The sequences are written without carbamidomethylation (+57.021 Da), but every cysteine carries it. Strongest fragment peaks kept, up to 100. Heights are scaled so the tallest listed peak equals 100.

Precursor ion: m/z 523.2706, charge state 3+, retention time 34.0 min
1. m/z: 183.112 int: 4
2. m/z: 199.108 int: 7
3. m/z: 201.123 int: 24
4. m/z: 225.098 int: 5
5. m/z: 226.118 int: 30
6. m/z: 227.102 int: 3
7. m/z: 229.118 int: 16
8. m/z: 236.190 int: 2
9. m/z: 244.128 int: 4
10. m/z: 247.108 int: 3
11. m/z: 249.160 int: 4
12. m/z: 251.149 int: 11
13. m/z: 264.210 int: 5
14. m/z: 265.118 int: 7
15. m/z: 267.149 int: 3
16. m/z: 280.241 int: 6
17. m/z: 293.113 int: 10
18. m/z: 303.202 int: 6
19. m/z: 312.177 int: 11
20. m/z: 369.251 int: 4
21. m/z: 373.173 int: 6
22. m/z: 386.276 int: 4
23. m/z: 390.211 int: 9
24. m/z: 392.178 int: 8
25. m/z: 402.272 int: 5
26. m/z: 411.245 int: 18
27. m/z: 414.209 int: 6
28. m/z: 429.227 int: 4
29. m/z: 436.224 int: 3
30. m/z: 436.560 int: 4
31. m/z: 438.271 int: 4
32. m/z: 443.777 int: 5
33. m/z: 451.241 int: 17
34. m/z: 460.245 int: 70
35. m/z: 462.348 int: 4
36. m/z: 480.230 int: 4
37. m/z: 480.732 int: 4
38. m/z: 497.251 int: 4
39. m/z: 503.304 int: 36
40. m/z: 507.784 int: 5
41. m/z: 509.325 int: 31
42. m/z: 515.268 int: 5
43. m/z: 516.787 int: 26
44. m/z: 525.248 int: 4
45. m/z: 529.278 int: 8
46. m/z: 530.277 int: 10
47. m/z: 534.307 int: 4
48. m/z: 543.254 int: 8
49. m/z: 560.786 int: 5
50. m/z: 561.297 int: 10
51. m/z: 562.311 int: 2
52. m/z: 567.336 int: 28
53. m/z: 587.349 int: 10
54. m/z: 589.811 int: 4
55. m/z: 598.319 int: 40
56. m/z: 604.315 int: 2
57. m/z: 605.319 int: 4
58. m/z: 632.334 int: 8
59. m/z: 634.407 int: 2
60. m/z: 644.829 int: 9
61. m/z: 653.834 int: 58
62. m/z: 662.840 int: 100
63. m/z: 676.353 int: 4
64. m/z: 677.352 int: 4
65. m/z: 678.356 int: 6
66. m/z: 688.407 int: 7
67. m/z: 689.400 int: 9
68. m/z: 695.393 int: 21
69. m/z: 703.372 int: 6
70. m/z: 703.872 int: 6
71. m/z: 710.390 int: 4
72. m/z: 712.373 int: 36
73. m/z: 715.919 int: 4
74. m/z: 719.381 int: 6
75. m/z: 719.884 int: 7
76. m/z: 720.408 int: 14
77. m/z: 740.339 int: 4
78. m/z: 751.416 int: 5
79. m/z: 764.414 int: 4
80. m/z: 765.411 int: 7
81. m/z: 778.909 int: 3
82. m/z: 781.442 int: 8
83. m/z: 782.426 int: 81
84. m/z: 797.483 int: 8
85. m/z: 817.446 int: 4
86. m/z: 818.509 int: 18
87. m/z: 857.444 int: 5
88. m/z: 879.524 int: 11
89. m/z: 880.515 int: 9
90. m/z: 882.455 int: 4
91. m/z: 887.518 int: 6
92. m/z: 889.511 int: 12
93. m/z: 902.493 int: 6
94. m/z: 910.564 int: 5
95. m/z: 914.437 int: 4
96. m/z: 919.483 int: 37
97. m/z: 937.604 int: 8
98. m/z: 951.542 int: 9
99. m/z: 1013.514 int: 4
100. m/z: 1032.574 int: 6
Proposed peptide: (+43.01)-TVEYLHSQGVVHR
Posterior probability: 99%
Mods: carbamylation on the N-terminus | Molecular formula: C68H106N22O21 | Calculated monoisotopic mass: 1566.7903 Da | Share of listed intensity explained: 60% | Bond coverage: 10 of 12 | Species: Homo sapiens | Measured neutral mass: 1566.790 Da
Fragment ions: 201.12 int. VE-CO, 225.10 int. HS, 226.12 b2-H2O, 229.12 int. VE, 244.13 b2, 251.15 int. LH, 265.12 int. EY-CO, 293.11 int. EY, 312.18 y2, 373.17 b3, 392.18 int. VEY, 411.25 y3, 451.24 y8-H2O++, 460.25 y8++, 507.78 y9-H2O++, 516.79 y9++, 543.25 int. EYLH, 567.34 y5, 589.81 y10-NH3++, 598.32 y10++, 653.83 y11-H2O++, 662.84 y11++, 695.39 y6, 703.37 y12-H2O++, 703.87 y12-H2O++ iso1, 712.37 y12++, 764.41 y7-H2O, 782.43 y7, 919.48 y8, 1032.57 y9

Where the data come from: Taxon: Homo sapiens. Protease: trypsin. Fragmentation used: HCD.